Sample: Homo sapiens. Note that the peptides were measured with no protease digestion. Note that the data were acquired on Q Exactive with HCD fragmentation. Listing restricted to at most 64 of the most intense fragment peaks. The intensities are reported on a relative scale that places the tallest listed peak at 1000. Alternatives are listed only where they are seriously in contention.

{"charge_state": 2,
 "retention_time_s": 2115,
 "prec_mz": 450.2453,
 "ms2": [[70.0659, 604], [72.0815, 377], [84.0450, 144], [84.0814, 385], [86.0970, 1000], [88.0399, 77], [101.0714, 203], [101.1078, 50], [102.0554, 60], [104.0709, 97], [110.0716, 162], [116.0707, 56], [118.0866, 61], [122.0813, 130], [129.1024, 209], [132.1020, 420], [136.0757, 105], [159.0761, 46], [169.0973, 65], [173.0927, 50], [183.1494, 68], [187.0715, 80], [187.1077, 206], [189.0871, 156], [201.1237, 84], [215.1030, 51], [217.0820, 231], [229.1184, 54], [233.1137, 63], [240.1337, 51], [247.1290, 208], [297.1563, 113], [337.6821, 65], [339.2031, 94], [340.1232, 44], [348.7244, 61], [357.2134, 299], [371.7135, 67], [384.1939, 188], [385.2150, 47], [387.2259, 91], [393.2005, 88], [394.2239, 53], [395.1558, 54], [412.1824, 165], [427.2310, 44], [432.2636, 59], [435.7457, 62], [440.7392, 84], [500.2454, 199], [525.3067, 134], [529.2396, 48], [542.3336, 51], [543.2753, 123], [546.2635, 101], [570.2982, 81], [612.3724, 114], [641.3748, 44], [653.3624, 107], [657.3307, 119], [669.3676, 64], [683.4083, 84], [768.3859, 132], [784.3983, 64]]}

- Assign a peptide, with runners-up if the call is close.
  KEVPAQDL - confident, 98%

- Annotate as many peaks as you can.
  {"70.07": "P immonium", "72.08": "V immonium", "84.05": "E-H2O immonium", "84.08": "K-NH3 immonium", "86.10": "L/I immonium", "88.04": "D immonium", "101.07": "Q immonium", "101.11": "a1", "102.06": "E immonium", "132.10": "y1", "169.10": "PA internal", "229.12": "y2-H2O", "240.13": "b2-H2O", "247.13": "y2", "297.16": "PAQ internal", "339.20": "b3-H2O", "357.21": "b3", "412.18": "PAQD internal", "525.31": "b5", "543.28": "y5", "653.36": "b6", "768.39": "b7"}

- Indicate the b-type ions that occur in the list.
  b3, b5, b6 and b7.

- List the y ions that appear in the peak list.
  y1, y2 and y5.

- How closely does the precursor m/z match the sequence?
  Against the calculated m/z of 450.2453, the error is +0.1 ppm.

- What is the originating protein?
  Cell division cycle 7-related protein kinase (CDC7, O00311), residues 451 to 458.